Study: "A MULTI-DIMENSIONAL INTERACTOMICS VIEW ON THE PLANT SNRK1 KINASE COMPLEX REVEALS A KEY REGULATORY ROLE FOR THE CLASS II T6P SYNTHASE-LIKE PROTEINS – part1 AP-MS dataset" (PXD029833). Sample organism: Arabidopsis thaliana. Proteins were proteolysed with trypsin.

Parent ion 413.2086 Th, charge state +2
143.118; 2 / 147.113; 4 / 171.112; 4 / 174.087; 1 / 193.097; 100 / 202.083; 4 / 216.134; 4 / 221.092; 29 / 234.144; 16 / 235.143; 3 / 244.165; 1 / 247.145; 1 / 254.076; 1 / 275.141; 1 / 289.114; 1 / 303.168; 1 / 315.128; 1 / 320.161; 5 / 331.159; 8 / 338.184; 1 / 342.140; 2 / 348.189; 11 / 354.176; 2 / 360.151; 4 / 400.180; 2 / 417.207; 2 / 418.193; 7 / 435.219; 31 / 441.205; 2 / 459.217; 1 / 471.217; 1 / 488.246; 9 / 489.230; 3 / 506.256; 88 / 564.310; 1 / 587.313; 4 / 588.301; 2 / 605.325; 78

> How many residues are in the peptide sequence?
Residues: 8.

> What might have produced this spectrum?
GYVASNSK
Chance of being right: 99%

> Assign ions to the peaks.
y1 147.113; y2 234.144; y3 348.189; y4 435.219; y5 506.256; y6 605.325; y6^2 303.168; b2 221.092; b3 320.161; y2-H2O 216.134; y3-NH3 331.159; y4-H2O 417.207; y4-NH3 418.193; y5-H2O 488.246; y5-NH3 489.230; y6-H2O 587.313; y6-NH3 588.301; a2 193.097; VA-CO internal 143.118; VA internal 171.112; SN-CO internal 174.087; SN internal 202.083; SNS internal 289.114; ASNS internal 360.151